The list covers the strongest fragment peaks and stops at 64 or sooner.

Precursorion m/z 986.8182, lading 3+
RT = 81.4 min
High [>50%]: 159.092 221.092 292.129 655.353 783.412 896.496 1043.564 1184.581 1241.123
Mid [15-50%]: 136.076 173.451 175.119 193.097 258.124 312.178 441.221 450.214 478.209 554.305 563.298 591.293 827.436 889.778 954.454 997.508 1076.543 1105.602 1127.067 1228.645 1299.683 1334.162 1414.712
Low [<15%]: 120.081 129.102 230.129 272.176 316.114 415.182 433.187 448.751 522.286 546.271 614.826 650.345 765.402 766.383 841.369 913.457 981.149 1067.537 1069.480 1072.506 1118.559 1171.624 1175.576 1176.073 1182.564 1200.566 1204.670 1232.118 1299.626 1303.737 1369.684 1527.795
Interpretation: GYAWLDTGTHESLLDAGQFIQTIEHR
Posterior probability: 99%
Modified residues: none; Matched intensity: 86%; Backbone bonds with an ion: 20 of 25; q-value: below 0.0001; Taxon: Sulfurospirillum multivorans; Order taken from the database: G1-Y2, G8-T9, H10-L13
Assignments:
120.081  F immonium
136.076  Y immonium
159.092  W immonium
175.119  y1
193.097  a2
221.092  b2
230.129  int. AW-CO
258.124  int. AW
292.129  b3
312.178  y2
441.221  y3
448.751  y7(2+)
450.214  a4
478.209  b4
522.286  y8(2+)
554.305  y4
563.298  a5
591.293  b5
614.826  y10(2+)
650.345  y11(2+)
655.353  y5
765.402  y6-H2O
766.383  y6-NH3
783.412  y6
889.778  y23(3+)
896.496  y7
913.457  y24(3+)
981.149  prec-NH3(3+)
997.508  y17(2+)
1043.564  y8
1067.537  y19-H2O(2+)
1076.543  y19(2+)
1118.559  y20-NH3(2+)
1127.067  y20(2+)
1171.624  y9
1175.576  y21-H2O(2+)
1176.073  y21-NH3(2+)
1184.581  y21(2+)
1228.645  y10
1232.118  y22-H2O(2+)
1241.123  y22(2+)
1299.683  y11
1334.162  y23(2+)
1369.684  y24(2+)
1414.712  y12
1527.795  y13
Looks chimeric with: AEDVFIVQNNTGATFGYK [z=2] - b3 316.114, b4 415.182, y10 1072.506, y11 1200.566, y12 1299.626

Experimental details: Organisms in this study: Sulfurospirillum multivorans and Sulfurospirillum cavolei NBRC 109482. Conditions of this sample: material: cells; extract: crude extract, short SDS gel cleanup. The proteins had been digested by trypsin. Which instrument and fragmentation? Orbitrap Fusion and HCD.